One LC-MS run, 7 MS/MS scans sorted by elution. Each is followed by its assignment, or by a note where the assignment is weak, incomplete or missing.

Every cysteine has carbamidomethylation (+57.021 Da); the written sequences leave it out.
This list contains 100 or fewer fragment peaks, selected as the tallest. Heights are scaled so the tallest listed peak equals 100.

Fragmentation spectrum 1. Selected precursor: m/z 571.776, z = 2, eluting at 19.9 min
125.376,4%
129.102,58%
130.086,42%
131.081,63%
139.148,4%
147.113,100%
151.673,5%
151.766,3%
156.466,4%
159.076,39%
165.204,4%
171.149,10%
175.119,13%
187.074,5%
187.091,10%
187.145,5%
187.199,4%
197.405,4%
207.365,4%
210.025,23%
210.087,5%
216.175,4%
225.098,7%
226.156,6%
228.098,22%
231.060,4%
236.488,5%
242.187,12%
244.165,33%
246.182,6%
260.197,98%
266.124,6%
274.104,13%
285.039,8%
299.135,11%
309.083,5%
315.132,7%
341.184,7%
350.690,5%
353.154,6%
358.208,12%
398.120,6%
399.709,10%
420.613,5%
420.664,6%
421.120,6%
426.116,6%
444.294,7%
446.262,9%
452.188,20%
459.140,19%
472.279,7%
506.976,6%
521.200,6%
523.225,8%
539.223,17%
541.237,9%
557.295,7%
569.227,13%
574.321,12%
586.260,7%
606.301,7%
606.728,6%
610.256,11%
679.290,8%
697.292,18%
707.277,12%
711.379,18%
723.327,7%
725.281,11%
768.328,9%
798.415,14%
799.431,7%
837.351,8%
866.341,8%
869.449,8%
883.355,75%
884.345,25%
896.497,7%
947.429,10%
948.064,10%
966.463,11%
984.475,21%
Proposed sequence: SAS(fo)ASHQADIK
Confidence: 90%
Could also be: n/a
Mods: formylation on S3
Source protein: Delta(14)-sterol reductase LBR (LBR, Q14739)
Protein's organism: Homo sapiens
Residues whose order the peaks leave open: S1-A2
Peak identities:
y1+: 147.113
y2+: 260.197
y4+: 446.262
y5+: 574.321
y6+: 711.379
y7+: 798.415
y7++: 399.709
y8+: 869.449
y9+: 984.475
b2+: 159.076
b3+: 274.104
b6+: 569.227
b7+: 697.292
b8+: 768.328
b9+: 883.355
y1-H2O+: 129.102
y1-NH3+: 130.086
y2-H2O+: 242.187
y5-NH3+: 557.295
y9-H2O+: 966.463
a2+: 131.081
a6+: 541.237
int SH: 225.098
int HQ: 266.124
int QAD: 315.132
int HQAD: 452.188

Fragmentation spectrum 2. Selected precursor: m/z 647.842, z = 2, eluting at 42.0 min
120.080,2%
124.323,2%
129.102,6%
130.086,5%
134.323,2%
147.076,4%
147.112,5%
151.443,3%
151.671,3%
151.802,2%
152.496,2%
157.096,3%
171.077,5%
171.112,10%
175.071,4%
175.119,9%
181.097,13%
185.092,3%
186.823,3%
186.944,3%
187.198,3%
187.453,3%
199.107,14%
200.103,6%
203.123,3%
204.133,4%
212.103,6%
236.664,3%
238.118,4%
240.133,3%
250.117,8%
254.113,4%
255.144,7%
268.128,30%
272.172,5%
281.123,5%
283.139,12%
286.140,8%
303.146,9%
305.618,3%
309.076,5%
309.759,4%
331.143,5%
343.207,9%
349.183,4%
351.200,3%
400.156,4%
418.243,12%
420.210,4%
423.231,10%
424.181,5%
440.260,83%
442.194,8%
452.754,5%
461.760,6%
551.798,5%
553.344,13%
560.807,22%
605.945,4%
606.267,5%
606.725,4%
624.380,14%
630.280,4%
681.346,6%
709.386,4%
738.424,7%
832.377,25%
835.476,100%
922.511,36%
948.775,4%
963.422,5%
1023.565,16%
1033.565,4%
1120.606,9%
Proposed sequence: SSPTSPNALPPAR
Confidence: 98%
Could also be: n/a
Mods: none
Source protein: Nuclear pore membrane glycoprotein 210 (NUP210, Q8TEM1)
Protein's organism: Homo sapiens
Residues whose order the peaks leave open: P11-A12
Peak identities:
y1+: 175.119
y3+: 343.207
y4+: 440.260
y5+: 553.344
y6+: 624.380
y7+: 738.424
y8+: 835.476
y8++: 418.243
y9+: 922.511
y9++: 461.760
y10+: 1023.565
y11+: 1120.606
y11++: 560.807
b2+: 175.071
y4-NH3+: 423.231
y9-H2O++: 452.754
y11-H2O++: 551.798
b3-H2O+: 254.113
b5-H2O+: 442.194
a2+: 147.076
int SP-CO: 157.096
int PT-CO: 171.112
int PT-H2O: 181.097
int SP: 185.092
int PT: 199.107
int PN: 212.103
int SPT-H2O: 268.128
int PNA: 283.139
int SPT: 286.140

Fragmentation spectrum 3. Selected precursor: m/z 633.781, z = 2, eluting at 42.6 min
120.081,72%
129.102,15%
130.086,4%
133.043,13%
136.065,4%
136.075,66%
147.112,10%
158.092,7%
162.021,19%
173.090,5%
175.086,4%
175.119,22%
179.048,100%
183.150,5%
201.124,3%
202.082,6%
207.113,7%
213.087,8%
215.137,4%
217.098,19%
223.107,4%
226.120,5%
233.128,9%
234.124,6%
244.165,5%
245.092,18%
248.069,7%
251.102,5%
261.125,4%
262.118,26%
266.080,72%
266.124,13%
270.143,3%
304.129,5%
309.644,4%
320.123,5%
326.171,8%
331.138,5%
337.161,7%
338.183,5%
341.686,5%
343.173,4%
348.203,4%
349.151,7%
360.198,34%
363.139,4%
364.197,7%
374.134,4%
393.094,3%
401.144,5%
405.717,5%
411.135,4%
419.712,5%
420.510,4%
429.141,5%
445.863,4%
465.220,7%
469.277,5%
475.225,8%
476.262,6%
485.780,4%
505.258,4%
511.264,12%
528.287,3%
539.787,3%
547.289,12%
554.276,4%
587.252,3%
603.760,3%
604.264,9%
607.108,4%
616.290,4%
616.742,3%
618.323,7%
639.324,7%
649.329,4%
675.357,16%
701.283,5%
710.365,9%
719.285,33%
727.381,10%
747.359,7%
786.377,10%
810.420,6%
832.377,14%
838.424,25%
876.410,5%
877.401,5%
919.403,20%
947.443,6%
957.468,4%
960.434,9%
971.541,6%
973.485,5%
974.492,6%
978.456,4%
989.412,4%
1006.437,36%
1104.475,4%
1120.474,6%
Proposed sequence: YPIHQAQYSC
Confidence: 99%
Could also be: n/a
Mods: only the fixed ones
Source protein: Nuclear envelope pore membrane protein POM 121 (POM121, Q96HA1)
Protein's organism: Homo sapiens
Residues whose order the peaks leave open: Y1-P2, I3-H4
Peak identities:
y1+: 179.048
y2+: 266.080
y3+: 429.141
y8+: 1006.437
b2+: 261.125
b4+: 511.264
b5+: 639.324
b6+: 710.365
b7+: 838.424
b7++: 419.712
y2-H2O+: 248.069
y3-H2O+: 411.135
y8-NH3+: 989.412
a2+: 233.128
a7+: 810.420
int HQA: 337.161
int PIH: 348.203
int HQAQ: 465.220
int PIHQ: 476.262
int PIHQAQ: 675.357
immonium C(cam): 133.043
immonium Y: 136.075

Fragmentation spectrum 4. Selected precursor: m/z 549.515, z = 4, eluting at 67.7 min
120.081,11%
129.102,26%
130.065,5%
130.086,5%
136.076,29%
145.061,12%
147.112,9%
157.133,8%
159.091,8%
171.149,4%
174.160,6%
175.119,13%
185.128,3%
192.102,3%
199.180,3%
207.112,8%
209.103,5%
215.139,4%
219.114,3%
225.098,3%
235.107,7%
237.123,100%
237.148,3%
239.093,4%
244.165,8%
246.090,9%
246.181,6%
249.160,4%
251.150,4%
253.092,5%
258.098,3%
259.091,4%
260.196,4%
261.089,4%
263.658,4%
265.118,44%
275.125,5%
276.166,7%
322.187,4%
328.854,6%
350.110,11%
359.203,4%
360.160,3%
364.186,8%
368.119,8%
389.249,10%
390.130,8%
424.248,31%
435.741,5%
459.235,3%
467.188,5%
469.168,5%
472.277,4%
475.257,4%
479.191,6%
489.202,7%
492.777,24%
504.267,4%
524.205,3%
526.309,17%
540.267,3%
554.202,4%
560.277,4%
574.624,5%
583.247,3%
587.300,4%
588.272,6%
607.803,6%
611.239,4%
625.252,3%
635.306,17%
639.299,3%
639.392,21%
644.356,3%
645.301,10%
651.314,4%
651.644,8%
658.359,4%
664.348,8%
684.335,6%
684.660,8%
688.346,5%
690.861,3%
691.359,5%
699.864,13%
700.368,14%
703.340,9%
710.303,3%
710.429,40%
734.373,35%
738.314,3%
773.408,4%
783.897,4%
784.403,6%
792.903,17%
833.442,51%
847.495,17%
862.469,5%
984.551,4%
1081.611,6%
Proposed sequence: SGVS(fo)DHWALDDHHALHLTR
Confidence: 80%
Could also be: n/a
Peak identities:
y1+: 175.119
y2+: 276.166
y3+: 389.249
y4+: 526.309
y4++: 263.658
y5+: 639.392
y6+: 710.429
y7+: 847.495
y7++: 424.248
y8+: 984.551
y8++: 492.777
y8+++: 328.854
y10++: 607.803
y11++: 664.348
y12++: 699.864
y13++: 792.903
y14+++: 574.624
y16+++: 651.314
y17+++: 684.335
y18+++: 703.340
b2+: 145.061
b6+: 611.239
y12-H2O++: 690.861
y13-H2O++: 783.897
a6+: 583.247
int HAL: 322.187
int S(fo)DH-H2O: 350.110
int S(fo)DH: 368.119
int VS(fo)DH: 467.188
int S(fo)DHW: 554.202
immonium W: 159.091
y16+++ M+1: 651.644
y12-H2O++ M+1: 691.359
y12++ M+1: 700.368
y13-H2O++ M+1: 784.403

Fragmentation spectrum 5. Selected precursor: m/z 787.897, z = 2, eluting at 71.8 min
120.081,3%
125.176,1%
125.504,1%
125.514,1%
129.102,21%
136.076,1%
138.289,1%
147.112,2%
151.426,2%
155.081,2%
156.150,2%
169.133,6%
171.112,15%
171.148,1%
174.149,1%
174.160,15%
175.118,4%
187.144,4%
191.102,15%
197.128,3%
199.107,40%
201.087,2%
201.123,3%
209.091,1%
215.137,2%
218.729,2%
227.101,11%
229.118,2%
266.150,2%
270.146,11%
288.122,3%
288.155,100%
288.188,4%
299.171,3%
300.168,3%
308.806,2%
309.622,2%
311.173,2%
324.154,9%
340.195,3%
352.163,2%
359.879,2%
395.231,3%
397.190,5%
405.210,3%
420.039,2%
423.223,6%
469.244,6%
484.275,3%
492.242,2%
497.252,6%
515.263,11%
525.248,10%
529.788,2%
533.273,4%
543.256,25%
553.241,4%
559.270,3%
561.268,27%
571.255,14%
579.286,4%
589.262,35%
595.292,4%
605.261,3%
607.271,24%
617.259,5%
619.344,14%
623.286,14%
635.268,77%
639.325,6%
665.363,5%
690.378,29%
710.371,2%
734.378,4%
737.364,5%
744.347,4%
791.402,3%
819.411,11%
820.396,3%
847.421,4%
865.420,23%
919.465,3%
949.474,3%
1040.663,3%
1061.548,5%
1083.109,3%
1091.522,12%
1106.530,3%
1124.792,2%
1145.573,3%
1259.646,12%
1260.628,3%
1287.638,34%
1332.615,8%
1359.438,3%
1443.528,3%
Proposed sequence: GGKPEPPAMPQ(deam)PVPTA
Confidence: 80%
Could also be: n/a
Peak identities:
y2+: 191.102
y3+: 288.155
y5+: 484.275
y7+: 710.371
b4+: 340.195
b5+: 469.244
b8+: 734.378
b9+: 865.420
b11+: 1091.522
b13+: 1287.638
y3-H2O+: 270.146
a13+: 1259.646
int PPA: 266.150
int PEP: 324.154
int PVPT: 395.231
int PPAM: 397.190
int PQ(deam)PV: 423.223
int PEPPA: 492.242
int PEPPAM: 623.286

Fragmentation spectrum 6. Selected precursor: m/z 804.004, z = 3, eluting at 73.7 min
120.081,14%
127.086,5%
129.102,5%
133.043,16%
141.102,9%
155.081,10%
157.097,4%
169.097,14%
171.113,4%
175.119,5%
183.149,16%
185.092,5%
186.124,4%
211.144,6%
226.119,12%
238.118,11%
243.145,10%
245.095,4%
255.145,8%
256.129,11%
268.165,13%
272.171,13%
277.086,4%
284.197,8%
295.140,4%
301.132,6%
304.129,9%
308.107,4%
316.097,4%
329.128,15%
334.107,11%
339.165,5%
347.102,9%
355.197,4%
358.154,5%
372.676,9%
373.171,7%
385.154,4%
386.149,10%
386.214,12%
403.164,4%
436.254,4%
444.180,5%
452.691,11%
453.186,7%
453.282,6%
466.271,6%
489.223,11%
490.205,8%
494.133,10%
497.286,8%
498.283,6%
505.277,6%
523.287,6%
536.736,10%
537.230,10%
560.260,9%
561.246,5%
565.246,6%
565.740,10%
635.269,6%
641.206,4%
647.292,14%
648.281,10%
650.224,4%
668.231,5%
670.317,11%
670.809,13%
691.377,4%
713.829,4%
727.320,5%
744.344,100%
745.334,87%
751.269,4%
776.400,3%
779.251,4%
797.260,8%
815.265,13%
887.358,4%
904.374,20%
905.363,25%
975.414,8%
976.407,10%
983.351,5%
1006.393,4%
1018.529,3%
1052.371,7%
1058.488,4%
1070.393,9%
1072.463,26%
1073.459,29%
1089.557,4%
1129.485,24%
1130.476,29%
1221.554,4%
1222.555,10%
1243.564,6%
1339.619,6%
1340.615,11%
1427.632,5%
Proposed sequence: not identified

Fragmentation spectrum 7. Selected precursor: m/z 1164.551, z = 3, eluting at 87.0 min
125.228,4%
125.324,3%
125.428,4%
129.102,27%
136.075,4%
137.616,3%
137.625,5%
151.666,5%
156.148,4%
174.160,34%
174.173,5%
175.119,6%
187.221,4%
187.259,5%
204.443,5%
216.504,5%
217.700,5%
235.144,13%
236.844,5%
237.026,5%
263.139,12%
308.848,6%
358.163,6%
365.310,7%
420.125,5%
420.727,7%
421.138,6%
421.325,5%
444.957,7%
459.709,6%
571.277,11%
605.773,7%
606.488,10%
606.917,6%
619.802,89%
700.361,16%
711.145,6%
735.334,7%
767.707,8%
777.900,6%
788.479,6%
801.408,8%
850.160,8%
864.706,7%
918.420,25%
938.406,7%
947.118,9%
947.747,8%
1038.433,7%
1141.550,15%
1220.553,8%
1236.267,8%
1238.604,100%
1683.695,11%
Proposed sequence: VYIEDDIKDNSNVSNNNGFIPPNETPEEAVR selected as M+2
Confidence: 35%
Could also be: VYIEDDIKDNSNVSNNN(deam)GFIPPNETPEEAVR selected as M+1 10%
Peak identities (first sequence):
y1+: 175.119
y6+: 700.361
y7+: 801.408
y10+: 1141.550
y10++: 571.277
y11+: 1238.604
y11++: 619.802
b2+: 263.139
a2+: 235.144
int IED: 358.163
immonium Y: 136.075

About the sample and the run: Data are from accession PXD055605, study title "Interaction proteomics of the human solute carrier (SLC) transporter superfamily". Biological source: Homo sapiens. The digest was prepared with trypsin. For these measurements the instrument was Q Exactive and fragmentation was done by HCD.